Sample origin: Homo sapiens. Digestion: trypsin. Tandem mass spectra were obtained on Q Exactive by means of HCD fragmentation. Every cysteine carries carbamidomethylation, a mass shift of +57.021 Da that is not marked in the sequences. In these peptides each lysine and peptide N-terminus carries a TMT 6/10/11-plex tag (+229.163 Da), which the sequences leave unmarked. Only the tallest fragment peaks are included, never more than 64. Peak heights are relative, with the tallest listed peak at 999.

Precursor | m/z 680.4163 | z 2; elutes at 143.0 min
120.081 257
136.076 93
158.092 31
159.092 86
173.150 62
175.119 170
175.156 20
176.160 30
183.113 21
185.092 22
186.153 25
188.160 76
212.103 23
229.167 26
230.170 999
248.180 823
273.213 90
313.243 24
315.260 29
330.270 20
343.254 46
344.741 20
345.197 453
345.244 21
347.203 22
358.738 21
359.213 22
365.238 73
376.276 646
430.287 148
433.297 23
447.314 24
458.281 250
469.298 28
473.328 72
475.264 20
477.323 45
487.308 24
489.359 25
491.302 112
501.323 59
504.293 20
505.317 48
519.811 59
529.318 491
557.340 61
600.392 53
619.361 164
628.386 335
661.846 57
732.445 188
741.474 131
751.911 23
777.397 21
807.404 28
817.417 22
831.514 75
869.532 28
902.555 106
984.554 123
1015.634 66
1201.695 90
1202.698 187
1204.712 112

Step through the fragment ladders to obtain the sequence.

The precursor's neutral mass is 1358.818 Da, given m/z 680.4163 and charge 2+.

Take water plus a proton (19.018) as the start and read the y series from the C-terminus:
y1 376.276: +357.258 = K(+229.16)
y2 491.302: +115.026 = D
y3 619.361: +128.059 = Q
y4 732.445: +113.084 = L/I
y5 831.514: +99.069 = V
y6 902.555: +71.041 = A
y7 1015.634: +113.079 = L/I
Spacing between the final y ion and MH+: 344.19 = D with the terminal +229.16

From a start of one proton (1.007), the b ions read from the N-terminal end:
b1 345.197: +344.190 = D with the terminal +229.16
b2 458.281: +113.084 = L/I
b3 529.318: +71.037 = A
b4 628.386: +99.068 = V
b5 741.474: +113.088 = L/I
b6 869.532: +128.058 = Q
b7 984.554: +115.022 = D
The whole peptide (MH+ - H2O) lies 357.26 above the last b ion, matching K(+229.16)

Peptide match DLAVLQDK; calc. mass 1358.818 Da. Caveat: nothing in these steps tells L from I.

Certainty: 0.99
What each peak is:
- y1, 376.276
- y2, 491.302
- y3, 619.361
- y4, 732.445
- y5, 831.514
- y6, 902.555
- y7, 1015.634
- b1, 345.197
- b2, 458.281
- b3, 529.318
- b4, 628.386
- b5, 741.474
- b6, 869.532
- b7, 984.554
- a2, 430.287
- a3, 501.323
- a4, 600.392
- tag ion, 230.170